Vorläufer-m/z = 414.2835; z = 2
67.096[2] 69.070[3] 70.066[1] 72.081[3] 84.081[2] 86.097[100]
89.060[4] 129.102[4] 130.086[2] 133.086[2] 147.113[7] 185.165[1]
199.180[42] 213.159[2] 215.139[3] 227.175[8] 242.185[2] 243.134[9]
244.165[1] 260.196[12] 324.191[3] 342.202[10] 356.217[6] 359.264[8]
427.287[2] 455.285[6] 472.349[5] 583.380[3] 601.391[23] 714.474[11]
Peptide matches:
- IIEIVLK	highly likely, 95%
Mods: none
Elemental formula: C40H74N8O10
Calculated monoisotopic mass: 826.5528 Da
Mass error: -0.4 ppm
Matched intensity: 95%
Bonds covered: 6 of 6
Measured neutral mass: 826.552 Da
Identified fragments: 147.11 = y1+ | 260.20 = y2+ | 359.26 = y3+ | 472.35 = y4+ | 601.39 = y5+ | 714.47 = y6+ | 227.18 = b2+ | 356.22 = b3+ | 129.10 = y1-H2O+ | 130.09 = y1-NH3+ | 242.19 = y2-H2O+ | 583.38 = y5-H2O+ | 199.18 = a2+ | 185.17 = internal-IV-CO | 213.16 = internal-IV | 215.14 = internal-IE-CO | 243.13 = internal-IE | 324.19 = internal-EIV-H2O | 342.20 = internal-EIV | 455.29 = internal-IEIV | 72.08 = Imm-V | 84.08 = Imm-K-NH3 | 86.10 = Imm-L/I

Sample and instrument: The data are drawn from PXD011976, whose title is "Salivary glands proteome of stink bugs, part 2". Origin (species): Nezara viridula. Conditions of this sample: material: salivary glands; sex and stage: mature female; extract: soluble protein extract, trypsin digest. The digestion used trypsin. Mass spectrometer: Q Exactive Plus.